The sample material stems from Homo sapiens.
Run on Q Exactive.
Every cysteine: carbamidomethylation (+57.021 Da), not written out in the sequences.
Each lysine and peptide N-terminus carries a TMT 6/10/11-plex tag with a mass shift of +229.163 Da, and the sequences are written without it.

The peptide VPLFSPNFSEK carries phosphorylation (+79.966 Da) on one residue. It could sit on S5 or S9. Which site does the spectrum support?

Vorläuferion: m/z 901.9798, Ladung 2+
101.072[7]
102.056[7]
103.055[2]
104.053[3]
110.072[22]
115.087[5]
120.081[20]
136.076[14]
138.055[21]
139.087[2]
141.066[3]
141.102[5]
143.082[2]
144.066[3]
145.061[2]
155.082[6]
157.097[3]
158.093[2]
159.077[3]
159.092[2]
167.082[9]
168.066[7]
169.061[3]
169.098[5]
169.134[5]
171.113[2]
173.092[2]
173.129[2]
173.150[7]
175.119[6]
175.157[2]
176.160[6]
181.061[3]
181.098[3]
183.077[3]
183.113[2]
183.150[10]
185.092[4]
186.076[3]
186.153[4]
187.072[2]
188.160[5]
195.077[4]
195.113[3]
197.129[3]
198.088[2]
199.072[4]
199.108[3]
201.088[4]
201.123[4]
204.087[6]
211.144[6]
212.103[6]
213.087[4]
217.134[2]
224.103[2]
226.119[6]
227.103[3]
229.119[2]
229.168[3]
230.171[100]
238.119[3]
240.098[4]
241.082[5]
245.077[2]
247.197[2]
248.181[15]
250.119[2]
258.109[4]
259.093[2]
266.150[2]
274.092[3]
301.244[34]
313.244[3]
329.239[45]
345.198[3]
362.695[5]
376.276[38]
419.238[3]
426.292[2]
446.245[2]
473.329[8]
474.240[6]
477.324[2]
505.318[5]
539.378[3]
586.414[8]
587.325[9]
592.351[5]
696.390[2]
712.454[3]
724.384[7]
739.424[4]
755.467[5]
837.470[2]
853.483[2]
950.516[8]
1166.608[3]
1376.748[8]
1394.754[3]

The ions y3 at 592.351 and y4 at 739.424 fit S5 and not S9. S5 is the modified position, so the peptide reads VPLFS[+79.9663]PNFSEK.

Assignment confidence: 99%
Interpreted peaks:
102.056 → E immonium
120.081 → F immonium
230.171 → cleaved tag
301.244 → a1
329.239 → b1
376.276 → y1
426.292 → b2
505.318 → y2
539.378 → b3
592.351 → y3
739.424 → y4
755.467 → b5-H3PO4
1166.608 → y8-H3PO4
1376.748 → y10-H3PO4